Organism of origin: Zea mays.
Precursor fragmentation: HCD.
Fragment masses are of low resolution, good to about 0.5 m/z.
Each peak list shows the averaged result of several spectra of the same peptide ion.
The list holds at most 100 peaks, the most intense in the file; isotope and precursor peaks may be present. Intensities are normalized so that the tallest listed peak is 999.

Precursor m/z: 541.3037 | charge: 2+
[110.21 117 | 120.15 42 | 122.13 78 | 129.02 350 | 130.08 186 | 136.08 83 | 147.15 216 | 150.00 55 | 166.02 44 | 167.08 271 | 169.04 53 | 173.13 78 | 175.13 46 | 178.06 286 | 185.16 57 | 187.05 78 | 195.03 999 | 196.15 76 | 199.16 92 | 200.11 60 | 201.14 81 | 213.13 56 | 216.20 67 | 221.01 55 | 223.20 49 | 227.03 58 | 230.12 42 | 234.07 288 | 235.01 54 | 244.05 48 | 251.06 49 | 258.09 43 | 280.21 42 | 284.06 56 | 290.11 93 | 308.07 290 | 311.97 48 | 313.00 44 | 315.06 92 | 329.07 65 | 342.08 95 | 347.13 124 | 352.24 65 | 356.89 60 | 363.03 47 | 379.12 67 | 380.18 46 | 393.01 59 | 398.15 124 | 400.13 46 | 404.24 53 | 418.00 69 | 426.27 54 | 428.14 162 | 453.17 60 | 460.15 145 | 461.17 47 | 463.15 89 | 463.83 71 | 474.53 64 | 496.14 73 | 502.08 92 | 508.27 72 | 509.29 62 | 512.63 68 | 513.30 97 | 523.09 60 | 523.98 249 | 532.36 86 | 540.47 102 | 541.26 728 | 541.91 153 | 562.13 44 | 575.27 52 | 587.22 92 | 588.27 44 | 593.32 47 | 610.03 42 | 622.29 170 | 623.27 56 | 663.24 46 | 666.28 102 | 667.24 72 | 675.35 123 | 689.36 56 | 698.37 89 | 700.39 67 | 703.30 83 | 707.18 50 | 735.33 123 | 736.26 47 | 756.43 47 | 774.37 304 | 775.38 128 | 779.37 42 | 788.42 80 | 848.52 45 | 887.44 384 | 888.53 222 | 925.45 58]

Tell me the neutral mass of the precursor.
1080.593 Da = 2 × (m/z − 1.00728).

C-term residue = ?
The residue is lysine (K).

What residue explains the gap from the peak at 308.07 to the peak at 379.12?
The gap is 71.05, which matches alanine (A), residue mass 71.04.

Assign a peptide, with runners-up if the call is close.
GHLAQDLLSK
ID confidence: 99%
Other contenders: none in contention

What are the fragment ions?
147.15,y1
234.07,y2
347.13,y3
460.15,y4
575.27,y5
703.30,y6
774.37,y7
887.44,y8
195.03,b2
308.07,b3
379.12,b4
622.29,b6
735.33,b7
848.52,b8
129.02,y1-H2O
756.43,y7-H2O
290.11,b3-H2O
167.08,a2
280.21,a3
532.36,parent-H2O²⁺
461.17,y4 13C
623.27,b6 13C
736.26,b7 13C
775.38,y7 13C
888.53,y8 13C

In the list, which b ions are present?
b2, b3, b4, b6, b7 and b8.

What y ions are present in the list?
y1, y2, y3, y4, y5, y6, y7 and y8.

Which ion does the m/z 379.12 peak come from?
Peak m/z 379.12 -> b4: the first 4 residues (GHLA), charge 1+.

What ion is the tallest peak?
m/z 195.03 represents b2, namely the first 2 residues (GH), charge 1+.